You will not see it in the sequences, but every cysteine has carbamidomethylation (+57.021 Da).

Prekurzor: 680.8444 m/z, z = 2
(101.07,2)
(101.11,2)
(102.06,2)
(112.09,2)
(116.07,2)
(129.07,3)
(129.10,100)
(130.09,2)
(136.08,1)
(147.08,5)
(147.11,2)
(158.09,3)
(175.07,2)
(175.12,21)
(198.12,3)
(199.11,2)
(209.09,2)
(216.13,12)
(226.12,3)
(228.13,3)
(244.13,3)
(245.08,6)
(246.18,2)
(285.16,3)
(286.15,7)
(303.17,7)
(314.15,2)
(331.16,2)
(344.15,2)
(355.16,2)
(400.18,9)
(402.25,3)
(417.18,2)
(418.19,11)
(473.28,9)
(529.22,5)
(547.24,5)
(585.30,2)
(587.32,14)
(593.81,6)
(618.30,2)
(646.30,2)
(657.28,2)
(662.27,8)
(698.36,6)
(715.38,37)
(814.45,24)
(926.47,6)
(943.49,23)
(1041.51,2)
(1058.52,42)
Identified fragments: 175.12 y1 +R; 303.17 y2 +Q; 402.25 y3 +V; 473.28 y4 +A; 587.32 y5 +N; 715.38 y6 +Q; 814.45 y7 +V; 943.49 y8 +E; 593.81 y10++ +KD; 175.07 b2 +SS; 418.19 b4 +KD; 547.24 b5 +E; 1058.52 b10; 158.09 y1-NH3; 286.15 y2-NH3; 698.36 y6-NH3; 926.47 y8-NH3; 585.30 y10-NH3++; 285.16 b3-H2O; 400.18 b4-H2O; 529.22 b5-H2O; 147.08 a2; 198.12 int(SK-H2O); 216.13 int(SK); 228.13 int(VQ); 244.13 int(KD); 245.08 int(DE); 314.15 int(QNA); 331.16 int(SKD); 344.15 int(DEV); 101.07 Imm-Q; 101.11 Imm-K; 102.06 Imm-E; 112.09 Imm-R-NH3
Putative IDs:
1. SSKDEVQNAVQR, high
Calculated mass: 1359.6743 Da
Share of listed intensity explained: 68%
Bond coverage: 9 of 11
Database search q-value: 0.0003
From protein: Collagen alpha-3(VI) chain (COL6A3, P12111)
Organism: Homo sapiens
Observed mass: 1359.674 Da
Cleavage: one end was not made by the enzyme

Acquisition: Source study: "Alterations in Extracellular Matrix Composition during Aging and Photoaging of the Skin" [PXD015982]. The sample was sourced from Homo sapiens. Sample details: material: skin, hip; extract: cellular fraction (NaCl/CHAPS). The proteins were cleaved with trypsin. The experiment used LTQ Orbitrap Velos as its mass spectrometer.